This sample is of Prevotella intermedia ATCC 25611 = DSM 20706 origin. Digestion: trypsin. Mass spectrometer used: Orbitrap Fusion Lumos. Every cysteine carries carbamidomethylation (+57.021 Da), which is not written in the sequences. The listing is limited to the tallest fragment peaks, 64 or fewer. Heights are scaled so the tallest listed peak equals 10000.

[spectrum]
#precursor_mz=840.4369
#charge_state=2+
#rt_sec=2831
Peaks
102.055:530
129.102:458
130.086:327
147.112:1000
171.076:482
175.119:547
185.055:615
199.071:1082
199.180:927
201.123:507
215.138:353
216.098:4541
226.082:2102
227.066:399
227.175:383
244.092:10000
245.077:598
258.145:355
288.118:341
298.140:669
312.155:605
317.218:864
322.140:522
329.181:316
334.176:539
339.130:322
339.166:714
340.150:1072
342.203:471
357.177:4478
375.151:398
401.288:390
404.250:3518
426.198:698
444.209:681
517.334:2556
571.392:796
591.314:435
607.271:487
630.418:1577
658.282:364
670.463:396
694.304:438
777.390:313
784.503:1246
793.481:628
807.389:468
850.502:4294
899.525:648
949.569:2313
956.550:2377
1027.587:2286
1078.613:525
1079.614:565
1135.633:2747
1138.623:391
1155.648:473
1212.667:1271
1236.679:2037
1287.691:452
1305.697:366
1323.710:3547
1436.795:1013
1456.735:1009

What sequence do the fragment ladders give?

Precursor: m/z 840.4369; charge: 2+; neutral mass: 1678.859 Da.

y series, read from the C-terminus, beginning at water plus a proton (19.018):
y1 147.112: +128.094 = K
y3 317.218: +170.106 = a gap that may be A + V, or G + L/I (this step gives no order)
y4 404.250: +87.032 = S
y5 517.334: +113.084 = L/I
y6 630.418: +113.084 = L/I
y7 793.481: +163.063 = Y
y8 850.502: +57.021 = G
y9 949.569: +99.067 = V
y10 1078.613: +129.044 = E
y11 1135.633: +57.020 = G
y12 1236.679: +101.046 = T
y13 1323.710: +87.031 = S
y14 1436.795: +113.085 = L/I
From the last y ion up to MH+: 243.07 = a gap that may be D + Q, or E + N (this step gives no order)

Starting from a proton (1.007), the b series reads from the N-terminus:
b2 244.092: +243.085 = a gap that may be D + Q, or E + N, or G + W (this step gives no order)
b3 357.177: +113.085 = L/I
b4 444.209: +87.032 = S

Partial sequence: (243.085 Da)LSTGEVGYLLS(170.106 Da)K. L = Leu or Ile.

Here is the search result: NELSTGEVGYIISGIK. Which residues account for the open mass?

- NE: calculated 243.086, observed 243.085
- GI: calculated 170.106, observed 170.106
The peptide's calculated mass is 1678.878 Da.

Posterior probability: 90%
Fragment matches: {"b2": 244.092, "a2": 216.098, "b3": 357.177, "y8": 850.502, "y13": 1323.710, "y4": 404.250, "y11": 1135.633, "y5": 517.334, "y9": 949.569, "b2-H2O": 226.082, "y12": 1236.679, "y6": 630.418, "b3-NH3": 340.150, "y14": 1436.795, "y1": 147.112, "internal II-CO": 199.180, "y3": 317.218, "b3-H2O": 339.166, "b4-H2O": 426.198, "b4": 444.209, "y7": 793.481, "y10 isotope": 1079.614, "internal GYI": 334.176, "imm E": 102.055, "y10": 1078.613, "internal LS": 201.123, "y1-H2O": 129.102, "b2-NH3": 227.066, "internal STGE": 375.151, "internal II": 227.175, "y13-H2O": 1305.697, "internal ISG": 258.145, "internal TGE": 288.118, "y1-NH3": 130.086, "a3": 329.181}